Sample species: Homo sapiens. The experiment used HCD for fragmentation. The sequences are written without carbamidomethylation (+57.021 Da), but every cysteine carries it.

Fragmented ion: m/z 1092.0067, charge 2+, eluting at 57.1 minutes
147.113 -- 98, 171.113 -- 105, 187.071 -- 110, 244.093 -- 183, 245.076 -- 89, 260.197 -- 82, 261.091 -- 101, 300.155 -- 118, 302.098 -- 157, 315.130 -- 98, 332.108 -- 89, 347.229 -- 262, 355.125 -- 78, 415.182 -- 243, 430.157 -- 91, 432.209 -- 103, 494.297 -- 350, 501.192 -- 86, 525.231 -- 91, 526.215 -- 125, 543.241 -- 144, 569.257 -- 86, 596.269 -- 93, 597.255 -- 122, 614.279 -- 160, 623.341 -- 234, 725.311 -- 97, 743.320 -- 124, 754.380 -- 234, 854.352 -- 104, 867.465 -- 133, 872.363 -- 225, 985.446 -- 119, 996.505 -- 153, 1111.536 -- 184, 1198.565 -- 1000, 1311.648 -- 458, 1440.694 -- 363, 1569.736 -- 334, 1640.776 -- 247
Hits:
#1 LGEDQAEEISDELMEFSLK (prob. 99%)
Modifications: none | Theoretical neutral mass: 2181.9987 Da | Precursor error: +0.0 ppm | Explained intensity: 95% | Backbone bonds with an ion: 17 of 18 | Measured neutral mass: 2181.999 Da
Marked peaks:
147.11 → y1+
171.11 → b2+
187.07 → internal GE
244.09 → internal DQ
245.08 → internal ED
260.20 → y2+
261.09 → internal ME
300.16 → b3+
302.10 → internal GED
315.13 → internal DQA
332.11 → internal SDE
347.23 → y3+
415.18 → b4+
430.16 → internal GEDQ
494.30 → y4+
525.23 → b5-H2O+
526.22 → b5-NH3+
543.24 → b5+
596.27 → b6-H2O+
597.26 → b6-NH3+
614.28 → b6+
623.34 → y5+
725.31 → b7-H2O+
743.32 → b7+
754.38 → y6+
854.35 → b8-H2O+
867.47 → y7+
872.36 → b8+
985.45 → b9+
996.51 → y8+
1111.54 → y9+
1198.57 → y10+
1311.65 → y11+
1440.69 → y12+
1569.74 → y13+
1640.78 → y14+